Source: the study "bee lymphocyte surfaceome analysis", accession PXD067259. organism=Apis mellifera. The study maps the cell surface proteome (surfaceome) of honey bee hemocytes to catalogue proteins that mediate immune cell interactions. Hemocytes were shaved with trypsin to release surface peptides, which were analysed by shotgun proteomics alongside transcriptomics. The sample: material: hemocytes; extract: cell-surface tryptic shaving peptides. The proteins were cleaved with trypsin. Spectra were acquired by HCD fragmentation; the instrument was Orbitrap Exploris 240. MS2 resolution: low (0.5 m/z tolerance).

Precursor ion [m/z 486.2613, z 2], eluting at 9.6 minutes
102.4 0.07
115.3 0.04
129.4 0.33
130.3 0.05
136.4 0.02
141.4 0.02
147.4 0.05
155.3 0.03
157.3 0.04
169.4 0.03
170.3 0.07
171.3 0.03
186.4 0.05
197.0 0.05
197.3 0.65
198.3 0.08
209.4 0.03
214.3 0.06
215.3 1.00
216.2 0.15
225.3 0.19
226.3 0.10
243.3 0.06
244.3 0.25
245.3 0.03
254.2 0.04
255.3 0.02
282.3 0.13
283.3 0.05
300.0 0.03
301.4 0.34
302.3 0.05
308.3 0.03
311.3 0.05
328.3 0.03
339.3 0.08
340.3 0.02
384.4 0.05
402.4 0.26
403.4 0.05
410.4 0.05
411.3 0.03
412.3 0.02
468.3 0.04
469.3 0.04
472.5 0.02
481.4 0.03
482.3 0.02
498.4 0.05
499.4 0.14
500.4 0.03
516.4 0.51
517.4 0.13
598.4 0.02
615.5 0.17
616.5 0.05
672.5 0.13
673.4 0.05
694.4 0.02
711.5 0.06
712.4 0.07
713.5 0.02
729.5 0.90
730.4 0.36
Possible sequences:
1) EIGGVNTGPK: very high
Mods: none | Precursor mass error: -0.3 ppm | Cleavages seen: 8 of 9 | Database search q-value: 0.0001 | Residues the ladder does not order: E1-I2
Peak identities: 147.4 = y1 | 244.3 = y2 | 301.4 = y3 | 402.4 = y4 | 516.4 = y5 | 615.5 = y6 | 672.5 = y7 | 729.5 = y8 | 243.3 = b2 | 129.4 = y1-18 | 384.4 = y4-18 | 498.4 = y5-18 | 499.4 = y5-17 | 598.4 = y6-17 | 712.4 = y8-17 | 225.3 = b2-18 | 282.3 = b3-18 | 339.3 = b4-18 | 215.3 = a2 | 403.4 = y4 13C | 500.4 = y5-17 13C | 517.4 = y5 13C | 616.5 = y6 13C | 673.4 = y7 13C | 713.5 = y8-17 13C | 730.4 = y8 13C